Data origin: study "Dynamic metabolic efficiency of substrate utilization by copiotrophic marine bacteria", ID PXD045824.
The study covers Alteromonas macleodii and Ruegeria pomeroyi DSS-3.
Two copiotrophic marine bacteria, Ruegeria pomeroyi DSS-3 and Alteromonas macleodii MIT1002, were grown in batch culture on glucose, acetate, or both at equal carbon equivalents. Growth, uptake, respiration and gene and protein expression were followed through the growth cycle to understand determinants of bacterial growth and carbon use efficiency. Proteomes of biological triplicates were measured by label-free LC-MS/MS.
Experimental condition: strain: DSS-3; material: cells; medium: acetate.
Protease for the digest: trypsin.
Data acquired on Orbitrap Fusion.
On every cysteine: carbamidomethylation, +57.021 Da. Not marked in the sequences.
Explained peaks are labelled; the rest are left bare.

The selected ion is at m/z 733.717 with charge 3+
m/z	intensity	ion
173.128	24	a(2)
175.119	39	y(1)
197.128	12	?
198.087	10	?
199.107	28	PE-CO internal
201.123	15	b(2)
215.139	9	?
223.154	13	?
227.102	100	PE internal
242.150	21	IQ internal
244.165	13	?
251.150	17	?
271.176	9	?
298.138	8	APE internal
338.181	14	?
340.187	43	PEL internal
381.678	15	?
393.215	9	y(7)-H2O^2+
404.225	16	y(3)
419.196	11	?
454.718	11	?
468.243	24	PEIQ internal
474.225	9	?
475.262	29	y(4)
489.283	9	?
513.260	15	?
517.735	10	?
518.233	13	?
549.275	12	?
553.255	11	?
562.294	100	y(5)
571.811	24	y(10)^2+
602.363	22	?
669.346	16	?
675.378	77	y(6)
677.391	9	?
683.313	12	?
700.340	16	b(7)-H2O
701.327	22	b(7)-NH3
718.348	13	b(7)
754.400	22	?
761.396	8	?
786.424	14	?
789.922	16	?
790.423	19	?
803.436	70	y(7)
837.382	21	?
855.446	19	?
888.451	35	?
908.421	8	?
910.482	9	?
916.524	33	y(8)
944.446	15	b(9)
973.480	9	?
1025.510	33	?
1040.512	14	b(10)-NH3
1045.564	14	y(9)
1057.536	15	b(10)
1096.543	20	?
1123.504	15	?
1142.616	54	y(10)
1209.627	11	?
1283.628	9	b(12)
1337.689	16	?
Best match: TVGNFQAPELPEIQLSATQR - 0.99
Calculated mass: 2198.1331 Da; Bonds covered: 12 of 19; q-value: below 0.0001; Protein: Cytoskeleton protein RodZ-like C-terminal domain-containing protein (SPO2595, Q5LQ98); Position in protein: 247-266; Observed mass: 2198.129 Da
Probable second peptide in the scan: HISPGGSSGGAGSAVMAGIGALAHGNDIGGSLR (4+, m/z 733.62): 251.150 b(2) | 338.181 b(3) | 549.275 b(6) | 602.363 y(6) | 837.382 b(10) | 888.451 y(9) | 908.421 b(11) | 1025.510 y(10) | 1096.543 y(11) | 1123.504 b(14) | 1209.627 y(12) | 1337.689 y(14)